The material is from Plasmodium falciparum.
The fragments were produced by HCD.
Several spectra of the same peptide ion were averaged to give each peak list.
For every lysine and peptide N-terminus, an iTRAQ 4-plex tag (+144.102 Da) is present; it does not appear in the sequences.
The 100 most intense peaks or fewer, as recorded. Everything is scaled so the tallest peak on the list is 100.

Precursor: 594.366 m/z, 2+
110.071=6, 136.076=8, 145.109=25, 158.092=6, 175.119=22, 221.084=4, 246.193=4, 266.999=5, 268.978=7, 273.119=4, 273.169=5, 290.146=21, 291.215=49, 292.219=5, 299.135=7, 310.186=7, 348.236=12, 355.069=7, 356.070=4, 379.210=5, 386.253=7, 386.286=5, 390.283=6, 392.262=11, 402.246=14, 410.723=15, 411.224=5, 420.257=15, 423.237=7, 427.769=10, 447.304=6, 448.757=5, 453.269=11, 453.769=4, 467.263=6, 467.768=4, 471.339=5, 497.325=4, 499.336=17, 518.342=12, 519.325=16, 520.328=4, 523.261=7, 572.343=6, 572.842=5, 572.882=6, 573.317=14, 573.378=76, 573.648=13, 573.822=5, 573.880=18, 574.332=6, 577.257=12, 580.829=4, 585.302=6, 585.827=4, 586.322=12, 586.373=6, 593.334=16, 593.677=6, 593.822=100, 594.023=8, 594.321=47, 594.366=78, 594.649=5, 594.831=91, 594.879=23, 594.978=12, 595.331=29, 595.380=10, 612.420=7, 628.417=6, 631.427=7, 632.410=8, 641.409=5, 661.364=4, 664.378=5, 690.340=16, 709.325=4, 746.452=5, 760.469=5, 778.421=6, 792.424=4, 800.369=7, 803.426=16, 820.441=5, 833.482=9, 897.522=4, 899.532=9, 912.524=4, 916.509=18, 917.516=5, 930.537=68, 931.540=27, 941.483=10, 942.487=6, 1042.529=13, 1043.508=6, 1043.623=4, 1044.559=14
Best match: IPSNLVEK
How sure: 99%
Other candidates: none
Mods: only the fixed ones | Molecular formula: C48[13C]6H94N12[15N]2O15 | Theoretical neutral mass: 1186.7165 Da | Share of listed intensity explained: 25% | Cleavages seen: 7 of 7 | Stretches of unproven order: none
Identified fragments: 145.11 whole tag, 291.22 y(1), 292.22 y(1) iso1, 299.14 internal PSN, 402.25 y(2)-H2O, 420.26 y(2), 519.33 y(3), 520.33 y(3) iso1, 594.37 prec^2+, 632.41 y(4), 746.45 y(5), 833.48 y(6), 897.52 b(7), 912.52 y(7)-H2O, 930.54 y(7), 931.54 y(7) iso1